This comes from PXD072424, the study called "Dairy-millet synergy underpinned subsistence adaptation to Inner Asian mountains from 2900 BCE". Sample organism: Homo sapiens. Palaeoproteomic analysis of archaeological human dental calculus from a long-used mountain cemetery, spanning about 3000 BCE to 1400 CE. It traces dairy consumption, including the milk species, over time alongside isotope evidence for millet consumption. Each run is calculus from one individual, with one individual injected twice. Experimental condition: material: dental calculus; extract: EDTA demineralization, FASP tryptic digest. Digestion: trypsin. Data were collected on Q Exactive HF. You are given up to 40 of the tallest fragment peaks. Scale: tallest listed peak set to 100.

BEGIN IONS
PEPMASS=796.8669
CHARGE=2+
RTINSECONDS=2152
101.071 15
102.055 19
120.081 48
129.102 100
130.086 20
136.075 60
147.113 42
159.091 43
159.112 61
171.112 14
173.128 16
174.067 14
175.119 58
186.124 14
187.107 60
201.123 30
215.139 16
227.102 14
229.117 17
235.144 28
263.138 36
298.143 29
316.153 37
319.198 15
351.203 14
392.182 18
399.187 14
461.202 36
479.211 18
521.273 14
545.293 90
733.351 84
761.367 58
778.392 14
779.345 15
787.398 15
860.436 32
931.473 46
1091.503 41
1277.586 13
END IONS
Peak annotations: 102.055 imm(E), 129.102 y1-H2O, 130.086 y1-NH3, 147.113 y1, 159.091 imm(W), 159.112 a2, 171.112 internal-AV, 187.107 b2, 201.123 internal-VQ[+0.9840]-CO, 227.102 internal-Q[+0.9840]P, 229.117 internal-VQ[+0.9840], 298.143 b3-H2O, 316.153 b3, 319.198 y3, 399.187 internal-PEAT, 545.293 y5, 761.367 y7, 860.436 y8, 931.473 y9, 1091.503 y10, 1277.586 y11
ID: SVQ[+0.9840]WC[+57.0215]AVSQ[+0.9840]PEATK, 99%
Mods: deamidation on Q3, carbamidomethylation on C5 and deamidation on Q9 | Chemical formula: C68H105N17O25S | Theoretical neutral mass: 1591.7188 Da | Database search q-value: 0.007 | Protein match: Lactotransferrin (LTF, P02788) | Position in protein: 24-37 | Precursor neutral mass: 1591.719 Da